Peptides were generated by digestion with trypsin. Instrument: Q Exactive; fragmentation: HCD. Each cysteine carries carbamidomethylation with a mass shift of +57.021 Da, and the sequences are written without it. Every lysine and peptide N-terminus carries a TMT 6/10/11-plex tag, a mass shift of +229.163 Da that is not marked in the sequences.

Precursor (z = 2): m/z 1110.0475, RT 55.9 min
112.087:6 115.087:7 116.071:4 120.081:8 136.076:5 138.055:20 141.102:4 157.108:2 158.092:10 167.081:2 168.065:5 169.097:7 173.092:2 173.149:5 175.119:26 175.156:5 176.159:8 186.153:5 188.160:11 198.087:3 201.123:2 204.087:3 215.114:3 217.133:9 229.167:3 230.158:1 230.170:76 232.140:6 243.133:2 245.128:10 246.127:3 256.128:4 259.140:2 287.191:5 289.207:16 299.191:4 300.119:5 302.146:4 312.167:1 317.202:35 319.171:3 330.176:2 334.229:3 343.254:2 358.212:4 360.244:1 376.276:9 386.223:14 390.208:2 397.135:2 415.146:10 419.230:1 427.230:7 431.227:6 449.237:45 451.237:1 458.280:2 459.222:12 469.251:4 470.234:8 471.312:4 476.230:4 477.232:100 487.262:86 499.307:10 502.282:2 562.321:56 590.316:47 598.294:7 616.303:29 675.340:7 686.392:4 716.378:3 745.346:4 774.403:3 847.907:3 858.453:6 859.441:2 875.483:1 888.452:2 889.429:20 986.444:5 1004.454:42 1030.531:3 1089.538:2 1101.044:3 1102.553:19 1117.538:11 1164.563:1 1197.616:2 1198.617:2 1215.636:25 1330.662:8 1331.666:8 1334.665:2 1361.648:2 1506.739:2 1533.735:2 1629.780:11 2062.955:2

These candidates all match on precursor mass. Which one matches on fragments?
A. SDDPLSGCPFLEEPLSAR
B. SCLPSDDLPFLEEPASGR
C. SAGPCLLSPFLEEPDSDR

Candidate B: SCLPSDDLPFLEEPASGR.

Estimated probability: 99%
Peak identities:
b2 477.232
y5 487.262
tag ion 230.170
a3 562.321
b3 590.316
a2 449.237
b7 1004.454
b1 317.202
y6 616.303
y1 175.119
y11 1215.636
b6 889.429
y10 1102.553
a1 289.207
b2-H2O 459.222
y15 1629.780
b8 1117.538
y1-NH3 158.092
int. PSDD 415.146
int. PF 245.128
int. PF-CO 217.133
F immonium 120.081
y12 M+1 1331.666
y12 1330.662
y5-NH3 470.234
int. PA 169.097
y6-H2O 598.294
y2 232.140
R-NH3 immonium 112.087
b7-H2O 986.444
int. PSD 300.119
int. LPF 358.212
y5-H2O 469.251
int. PA-CO 141.102
y3-NH3 302.146
int. PAS 256.128
y7 745.346
b5 774.403
y3 319.171
y2-NH3 215.114
p-H2O++ 1101.044
a8 1089.538
int. LE 243.133
y11-NH3 1198.617
y1-H2O 157.108
y4 390.208
y11-H2O 1197.616
b10 1361.648